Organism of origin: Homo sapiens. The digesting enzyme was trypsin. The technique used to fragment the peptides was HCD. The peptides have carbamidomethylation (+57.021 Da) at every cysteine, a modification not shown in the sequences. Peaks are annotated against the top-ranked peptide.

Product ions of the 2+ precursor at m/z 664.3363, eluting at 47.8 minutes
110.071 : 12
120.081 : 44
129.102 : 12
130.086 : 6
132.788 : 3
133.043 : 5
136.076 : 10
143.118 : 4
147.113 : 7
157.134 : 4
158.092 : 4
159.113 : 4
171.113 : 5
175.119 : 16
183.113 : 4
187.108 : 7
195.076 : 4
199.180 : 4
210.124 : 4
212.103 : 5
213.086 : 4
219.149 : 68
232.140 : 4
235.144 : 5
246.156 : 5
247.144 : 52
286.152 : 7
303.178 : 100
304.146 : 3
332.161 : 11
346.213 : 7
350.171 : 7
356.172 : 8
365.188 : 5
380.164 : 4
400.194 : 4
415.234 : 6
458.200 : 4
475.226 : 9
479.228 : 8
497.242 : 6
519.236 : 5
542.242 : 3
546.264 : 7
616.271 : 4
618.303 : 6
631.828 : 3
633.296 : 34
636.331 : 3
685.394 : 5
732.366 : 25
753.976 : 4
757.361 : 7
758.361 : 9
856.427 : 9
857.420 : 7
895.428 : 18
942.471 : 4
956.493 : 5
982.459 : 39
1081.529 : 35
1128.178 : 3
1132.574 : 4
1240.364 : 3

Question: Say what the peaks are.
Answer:
| m/z | ion |
|---|---|
| 175.12 | y1 +R |
| 303.18 | y2 +Q |
| 475.23 | y4 +GN[Deamidated] |
| 546.26 | y5 +A |
| 633.30 | y6 +S |
| 732.37 | y7 +V |
| 895.43 | y8 +Y |
| 982.46 | y9 +S |
| 1081.53 | y10 +V |
| 247.14 | b2 +FV |
| 346.21 | b3 +V |
| 158.09 | y1-NH3 |
| 286.15 | y2-NH3 |
| 400.19 | y3-H2O |
| 458.20 | y4-NH3 |
| 616.27 | y6-NH3 |
| 415.23 | b4-H2O |
| 219.15 | a2 |
| 159.11 | int VS-CO |
| 187.11 | int VS |
| 332.16 | int VSY-H2O |
| 350.17 | int VSY |
| 120.08 | immonium F |
| 136.08 | immonium Y |

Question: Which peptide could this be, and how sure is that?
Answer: FVVSYVSAGN[Deamidated]QR
P(correct): 98%

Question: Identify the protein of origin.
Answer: Tenascin-X (TNXB, P22105), residues 870 to 881.